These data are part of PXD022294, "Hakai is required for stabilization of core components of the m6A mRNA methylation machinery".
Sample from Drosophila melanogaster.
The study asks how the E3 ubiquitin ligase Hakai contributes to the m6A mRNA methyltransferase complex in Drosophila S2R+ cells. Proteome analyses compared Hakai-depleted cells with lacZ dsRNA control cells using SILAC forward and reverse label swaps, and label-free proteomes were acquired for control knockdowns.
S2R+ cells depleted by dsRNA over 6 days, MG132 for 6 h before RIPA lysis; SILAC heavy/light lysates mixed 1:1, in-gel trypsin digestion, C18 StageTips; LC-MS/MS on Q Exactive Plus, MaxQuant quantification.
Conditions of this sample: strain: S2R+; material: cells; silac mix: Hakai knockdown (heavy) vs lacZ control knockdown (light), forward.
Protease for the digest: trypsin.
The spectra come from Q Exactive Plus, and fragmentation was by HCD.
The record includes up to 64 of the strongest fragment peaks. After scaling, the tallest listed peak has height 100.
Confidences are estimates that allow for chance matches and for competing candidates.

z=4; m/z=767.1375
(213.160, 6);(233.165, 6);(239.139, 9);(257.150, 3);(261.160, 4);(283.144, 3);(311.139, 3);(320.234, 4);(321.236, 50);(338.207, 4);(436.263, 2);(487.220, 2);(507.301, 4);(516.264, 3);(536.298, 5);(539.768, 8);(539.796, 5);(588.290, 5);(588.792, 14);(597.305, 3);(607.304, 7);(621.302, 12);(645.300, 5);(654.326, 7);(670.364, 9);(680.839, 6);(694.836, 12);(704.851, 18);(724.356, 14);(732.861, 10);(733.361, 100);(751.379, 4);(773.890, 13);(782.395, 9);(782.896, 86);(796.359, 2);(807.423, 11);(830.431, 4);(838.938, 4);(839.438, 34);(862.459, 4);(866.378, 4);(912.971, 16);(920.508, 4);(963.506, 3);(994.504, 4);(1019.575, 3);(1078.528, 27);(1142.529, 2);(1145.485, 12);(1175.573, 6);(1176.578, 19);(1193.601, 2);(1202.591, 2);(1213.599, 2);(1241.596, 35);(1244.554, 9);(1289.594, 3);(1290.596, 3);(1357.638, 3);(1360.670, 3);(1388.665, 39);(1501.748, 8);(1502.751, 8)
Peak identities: 321.236: y2 | 436.263: y3 | 507.301: y4 | 670.364: y5 | 807.423: y6 | 920.508: y7 | 539.796: y9++ | 1193.601: y10 | 597.305: y10++ | 654.326: y11++ | 704.851: y12++ | 733.361: y13++ | 782.896: y14++ | 839.438: y15++ | 912.971: y16++ | 994.504: y17++ | 213.160: b2 | 536.298: b4 | 862.459: b7 | 963.506: b8 | 1078.528: b9 | 539.768: b9++ | 1241.596: b10 | 621.302: b10++ | 1388.665: b11 | 694.836: b11++ | 1501.748: b12 | 751.379: b12++ | 1176.578: y10-NH3 | 588.792: y10-NH3++ | 724.356: y13-H2O++ | 773.890: y14-H2O++ | 830.431: y15-H2O++ | 1213.599: a10 | 1360.670: a11 | 233.165: int FI-CO | 261.160: int FI | 283.144: int YF-CO | 311.139: int YF | 1502.751: b12 isotope
Assignment: VLWHPTQTDYFIVGTNDGTLHYADK(+8.01)R(+10.01)
Confidence: high
Elemental formula: C127[13C]12H203N31[15N]6O41
Theoretical neutral mass: 3064.5162 Da
Matched intensity: 83%
Cleavages seen: 19 of 25
Order not fixed by the main ion series: V1-L2, W3-H4, P5-Q7, G18-T19, K25-R26